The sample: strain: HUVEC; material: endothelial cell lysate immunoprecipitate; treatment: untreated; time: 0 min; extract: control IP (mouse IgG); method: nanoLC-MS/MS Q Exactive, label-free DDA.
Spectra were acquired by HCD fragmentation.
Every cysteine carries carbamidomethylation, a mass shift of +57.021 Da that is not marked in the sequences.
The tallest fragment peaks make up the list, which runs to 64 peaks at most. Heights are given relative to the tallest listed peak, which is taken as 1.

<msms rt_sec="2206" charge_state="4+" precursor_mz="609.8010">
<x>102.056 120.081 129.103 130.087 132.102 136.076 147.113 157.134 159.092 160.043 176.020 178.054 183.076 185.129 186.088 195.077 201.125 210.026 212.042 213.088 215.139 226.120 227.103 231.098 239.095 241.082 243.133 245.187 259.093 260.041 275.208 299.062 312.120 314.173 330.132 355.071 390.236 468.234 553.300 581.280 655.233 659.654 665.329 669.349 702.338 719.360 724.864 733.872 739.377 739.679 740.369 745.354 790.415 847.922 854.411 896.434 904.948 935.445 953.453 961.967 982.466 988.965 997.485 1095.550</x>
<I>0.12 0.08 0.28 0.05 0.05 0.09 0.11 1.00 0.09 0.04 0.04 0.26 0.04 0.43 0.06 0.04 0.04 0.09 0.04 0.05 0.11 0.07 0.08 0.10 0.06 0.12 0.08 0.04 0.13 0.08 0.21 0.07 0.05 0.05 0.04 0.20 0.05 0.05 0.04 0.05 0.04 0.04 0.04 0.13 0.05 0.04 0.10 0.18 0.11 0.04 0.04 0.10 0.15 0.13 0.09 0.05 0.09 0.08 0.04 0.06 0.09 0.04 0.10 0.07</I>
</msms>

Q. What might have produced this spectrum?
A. ALEEANNDLENKIQDWYDKK [99%]

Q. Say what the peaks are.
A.
102.056	imm(E)
129.103	y1-H2O
130.087	y1-NH3
136.076	imm(Y)
147.113	y1
157.134	a2
159.092	imm(W)
185.129	b2
186.088	int(AN)
215.139	int(LE-CO)
231.098	int(EE-CO)
241.082	int(EE-H2O)
243.133	int(LE)
259.093	int(EE)
275.208	y2
312.120	int(EEA-H2O)
314.173	b3
330.132	int(EEA)
390.236	y3
553.300	y4
665.329	y16^3+
669.349	y10^2+
724.864	y11-H2O^2+
733.872	y11^2+
739.377	y5
790.415	y12^2+
847.922	y13^2+
854.411	y6
896.434	y14-NH3^2+
904.948	y14^2+
953.453	y15-NH3^2+
961.967	y15^2+
982.466	y7
988.965	y16-NH3^2+
997.485	y16^2+
1095.550	y8